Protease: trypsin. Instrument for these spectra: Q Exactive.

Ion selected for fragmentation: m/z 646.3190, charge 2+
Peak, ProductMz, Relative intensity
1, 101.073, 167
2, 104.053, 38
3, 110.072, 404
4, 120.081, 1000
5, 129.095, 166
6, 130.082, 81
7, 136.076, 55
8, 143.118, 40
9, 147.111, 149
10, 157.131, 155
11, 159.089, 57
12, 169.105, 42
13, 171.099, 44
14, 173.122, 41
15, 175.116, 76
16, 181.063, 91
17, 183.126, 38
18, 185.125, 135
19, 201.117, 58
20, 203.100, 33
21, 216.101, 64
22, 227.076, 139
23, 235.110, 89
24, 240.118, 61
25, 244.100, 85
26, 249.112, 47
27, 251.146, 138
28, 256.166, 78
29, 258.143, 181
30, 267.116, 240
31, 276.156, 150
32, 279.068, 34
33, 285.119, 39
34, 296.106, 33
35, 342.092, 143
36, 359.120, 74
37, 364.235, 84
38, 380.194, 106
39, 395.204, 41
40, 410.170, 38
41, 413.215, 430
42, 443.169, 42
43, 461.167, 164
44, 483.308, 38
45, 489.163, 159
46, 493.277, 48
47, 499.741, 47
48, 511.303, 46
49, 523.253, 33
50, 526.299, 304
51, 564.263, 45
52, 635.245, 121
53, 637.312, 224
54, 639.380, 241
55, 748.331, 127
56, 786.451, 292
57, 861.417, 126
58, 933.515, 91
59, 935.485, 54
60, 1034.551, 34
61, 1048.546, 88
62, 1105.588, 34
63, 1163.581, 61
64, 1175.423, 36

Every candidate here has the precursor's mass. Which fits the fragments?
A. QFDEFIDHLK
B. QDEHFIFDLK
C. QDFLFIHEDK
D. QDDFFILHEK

D; QDDFFILHEK. The counts of b and y ions that match are 2 for A, 3 for B, 3 for C and 10 for D.

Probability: 99%
Fragment ions: 120.08 -> Imm-F, 413.22 -> y3+, 110.07 -> Imm-H, 526.30 -> y4+, 786.45 -> y6+, 639.38 -> y5+, 637.31 -> p-H2O++, 258.14 -> y2-H2O+, 101.07 -> a1+, 489.16 -> b4-NH3+, 276.16 -> y2+, 147.11 -> y1+, 342.09 -> b3-NH3+, 748.33 -> b6-H2O+, 861.42 -> b7-H2O+, 635.25 -> b5-H2O+, 380.19 -> internal LHE, 933.52 -> y7+, 1048.55 -> y8+, 364.24 -> internal ILH, 359.12 -> b3+, 1163.58 -> y9+, 493.28 -> internal ILHE, 499.74 -> b8-H2O++, 511.30 -> internal FILH, 564.26 -> b9-H2O++, 395.20 -> y3-H2O+, 410.17 -> internal DFF, 523.25 -> internal DFFI